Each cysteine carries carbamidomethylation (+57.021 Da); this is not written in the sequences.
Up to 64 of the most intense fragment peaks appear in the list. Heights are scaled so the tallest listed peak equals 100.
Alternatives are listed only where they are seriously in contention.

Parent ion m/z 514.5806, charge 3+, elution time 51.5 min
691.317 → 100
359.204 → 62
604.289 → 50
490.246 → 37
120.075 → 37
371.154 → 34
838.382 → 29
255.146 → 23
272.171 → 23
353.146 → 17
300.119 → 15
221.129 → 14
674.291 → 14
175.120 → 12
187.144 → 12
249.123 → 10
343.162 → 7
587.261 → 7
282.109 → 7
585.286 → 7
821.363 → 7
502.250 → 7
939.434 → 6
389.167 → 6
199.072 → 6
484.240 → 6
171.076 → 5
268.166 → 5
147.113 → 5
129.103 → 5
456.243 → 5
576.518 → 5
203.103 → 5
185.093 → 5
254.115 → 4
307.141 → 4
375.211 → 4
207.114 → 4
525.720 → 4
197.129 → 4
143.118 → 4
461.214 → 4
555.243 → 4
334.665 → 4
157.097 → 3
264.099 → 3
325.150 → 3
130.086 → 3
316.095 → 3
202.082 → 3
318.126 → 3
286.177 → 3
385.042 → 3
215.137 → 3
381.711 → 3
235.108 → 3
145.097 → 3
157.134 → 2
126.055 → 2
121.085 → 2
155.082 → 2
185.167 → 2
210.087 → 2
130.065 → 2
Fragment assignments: 175.12 [y1 +R]; 272.17 [y2 +P]; 359.20 [y3 +S]; 490.25 [y4 +M]; 604.29 [y5 +N]; 691.32 [y6 +S]; 838.38 [y7 +F]; 939.43 [y8 +T]; 318.13 [b3 +EST]; 389.17 [b4 +A]; 502.25 [b5 +I]; 255.15 [y2-NH3]; 587.26 [y5-NH3]; 674.29 [y6-NH3]; 821.36 [y7-NH3]; 461.21 [y8-H2O++]; 199.07 [b2-H2O]; 300.12 [b3-H2O]; 371.15 [b4-H2O]; 484.24 [b5-H2O]; 585.29 [b6-H2O]; 157.10 [SP-CO internal]; 185.09 [SP internal]; 187.14 [IT-CO internal]; 197.13 [IT-H2O internal]; 202.08 [SN internal]; 203.10 [TT internal]; 207.11 [FS-CO internal]; 215.14 [IT internal]; 221.13 [TF-CO internal]; 235.11 [FS internal]; 249.12 [TF internal]; 268.17 [TAI-H2O internal]; 286.18 [TAI internal]
Ranking: {"ESTAITTFSNMSPR": "99%"}
Formula: C64H104N18O24S
Monoisotopic mass: 1540.7192 Da
Mass error: +0.5 ppm
Share of listed intensity explained: 77%
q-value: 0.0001
Neutral mass: 1540.720 Da
Residues the ladder does not order: E1-T3

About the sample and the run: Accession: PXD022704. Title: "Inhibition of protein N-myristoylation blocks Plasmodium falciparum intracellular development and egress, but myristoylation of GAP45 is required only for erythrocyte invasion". Taxonomy: Plasmodium falciparum 3D7. Conditions of this sample: strain: 3D7; material: schizont-stage parasites (saponin-lysed infected erythrocytes); treatment: vehicle (DMSO); time: 11 hours labelling, 34 to 45 hours post-invasion; medium: RPMI 1640 with Albumax II; extract: YnMyr-labelled proteins, neutravidin enriched. The protease here was trypsin. What were the spectra measured on? Q Exactive.